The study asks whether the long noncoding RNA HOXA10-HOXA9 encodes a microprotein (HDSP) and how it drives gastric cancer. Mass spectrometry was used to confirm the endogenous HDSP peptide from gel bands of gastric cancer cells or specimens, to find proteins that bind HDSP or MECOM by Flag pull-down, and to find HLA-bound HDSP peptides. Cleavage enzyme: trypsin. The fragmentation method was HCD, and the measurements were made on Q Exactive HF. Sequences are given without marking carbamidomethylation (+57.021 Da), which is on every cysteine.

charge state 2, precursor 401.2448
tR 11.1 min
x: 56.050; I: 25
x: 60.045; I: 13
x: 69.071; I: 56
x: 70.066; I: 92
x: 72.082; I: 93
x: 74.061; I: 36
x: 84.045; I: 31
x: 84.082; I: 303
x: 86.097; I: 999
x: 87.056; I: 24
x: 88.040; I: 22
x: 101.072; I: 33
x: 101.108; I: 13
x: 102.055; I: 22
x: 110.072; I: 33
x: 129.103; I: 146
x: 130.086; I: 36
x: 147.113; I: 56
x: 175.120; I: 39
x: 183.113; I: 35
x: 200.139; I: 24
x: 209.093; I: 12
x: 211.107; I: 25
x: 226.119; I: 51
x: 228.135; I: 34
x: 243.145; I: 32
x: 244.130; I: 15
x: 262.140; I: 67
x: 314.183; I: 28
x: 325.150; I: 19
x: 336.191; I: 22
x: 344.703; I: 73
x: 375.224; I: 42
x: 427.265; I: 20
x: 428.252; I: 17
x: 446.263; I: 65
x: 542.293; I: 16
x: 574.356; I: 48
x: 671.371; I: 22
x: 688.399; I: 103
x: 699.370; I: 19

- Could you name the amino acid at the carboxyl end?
  K, that is, lysine.

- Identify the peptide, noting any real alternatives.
  INKALDK
Est. probability: 0.99

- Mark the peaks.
  147.113 = y1 +K; 262.140 = y2 +D; 375.224 = y3 +L; 446.263 = y4 +A; 574.356 = y5 +K; 688.399 = y6 +N; 344.703 = y6++; 228.135 = b2 +IN; 427.265 = b4 +KA; 129.103 = y1-H2O; 130.086 = y1-NH3; 244.130 = y2-H2O; 428.252 = y4-H2O; 671.371 = y6-NH3; 336.191 = y6-NH3++; 211.107 = b2-NH3; 200.139 = a2; 243.145 = int. NK; 314.183 = int. NKA; 84.082 = immonium K-NH3; 86.097 = immonium L/I; 87.056 = immonium N; 88.040 = immonium D; 101.108 = immonium K

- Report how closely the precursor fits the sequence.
  -0.7 ppm, based on a calculated m/z of 401.2451.

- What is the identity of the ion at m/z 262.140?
  That's y2 at m/z 262.140, in other words the last 2 residues (DK), charge 1+.